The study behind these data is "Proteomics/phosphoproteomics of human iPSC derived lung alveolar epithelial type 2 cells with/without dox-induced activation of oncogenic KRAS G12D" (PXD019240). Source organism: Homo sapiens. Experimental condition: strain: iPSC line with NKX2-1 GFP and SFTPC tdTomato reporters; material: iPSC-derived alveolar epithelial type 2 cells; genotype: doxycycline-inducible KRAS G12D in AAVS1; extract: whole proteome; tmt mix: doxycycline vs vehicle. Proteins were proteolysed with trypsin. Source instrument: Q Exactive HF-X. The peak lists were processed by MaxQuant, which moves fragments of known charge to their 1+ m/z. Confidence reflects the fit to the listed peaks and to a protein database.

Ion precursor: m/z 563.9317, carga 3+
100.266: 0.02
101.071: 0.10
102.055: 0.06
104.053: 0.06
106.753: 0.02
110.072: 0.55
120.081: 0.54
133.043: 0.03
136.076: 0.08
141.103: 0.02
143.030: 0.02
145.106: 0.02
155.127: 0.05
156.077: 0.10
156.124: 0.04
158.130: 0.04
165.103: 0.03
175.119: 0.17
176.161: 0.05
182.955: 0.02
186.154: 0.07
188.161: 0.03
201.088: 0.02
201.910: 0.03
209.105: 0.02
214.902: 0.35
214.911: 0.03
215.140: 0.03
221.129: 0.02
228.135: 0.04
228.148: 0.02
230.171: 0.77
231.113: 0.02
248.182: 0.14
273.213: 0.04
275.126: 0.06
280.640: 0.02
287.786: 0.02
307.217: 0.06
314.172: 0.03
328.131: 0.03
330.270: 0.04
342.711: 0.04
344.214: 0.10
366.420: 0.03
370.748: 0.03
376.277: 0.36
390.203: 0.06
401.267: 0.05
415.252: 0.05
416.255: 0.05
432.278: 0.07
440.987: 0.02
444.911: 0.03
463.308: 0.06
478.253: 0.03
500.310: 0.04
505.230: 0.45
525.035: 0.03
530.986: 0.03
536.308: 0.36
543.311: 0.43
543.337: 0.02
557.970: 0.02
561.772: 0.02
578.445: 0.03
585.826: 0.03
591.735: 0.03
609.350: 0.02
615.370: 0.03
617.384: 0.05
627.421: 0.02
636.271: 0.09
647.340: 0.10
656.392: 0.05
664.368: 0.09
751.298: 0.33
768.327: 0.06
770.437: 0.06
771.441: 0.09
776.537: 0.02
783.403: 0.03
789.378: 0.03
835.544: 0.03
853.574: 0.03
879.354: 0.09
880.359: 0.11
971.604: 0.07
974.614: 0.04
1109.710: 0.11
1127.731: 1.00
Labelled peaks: y1+ +K[+229.1629] (376.28) | y2+ +C[+57.0215] (536.31) | y3+ +Q (664.37) | b1+ +[+229.1629]-C[+57.0215] (390.20) | b2+ +D (505.23) | b3+ +M (636.27) | b4+ +D (751.30) | b5+ +Q (879.35) | y3-NH3+ (647.34) | Q immonium (101.07) | M immonium (104.05) | F immonium (120.08) | C(cam) immonium (133.04) | intact tag (230.17)
Likeliest peptide: [+229.1629]-C[+57.0215]DMDQFQC[+57.0215]K[+229.1629] [0.99]
PTMs: a TMT 6/10/11-plex tag on the N-terminus, carbamidomethylation on C1, carbamidomethylation on C8 and a TMT 6/10/11-plex tag on K9
Chemical formula: C64[13C]8H114N16[15N]2O22S3
Error: +0.4 ppm
Bonds covered: 8 of 8
Protein match: Prolow-density lipoprotein receptor-related protein 1 (LRP1, Q07954)
Residues: 3613-3621
Observed mass: 1688.773 Da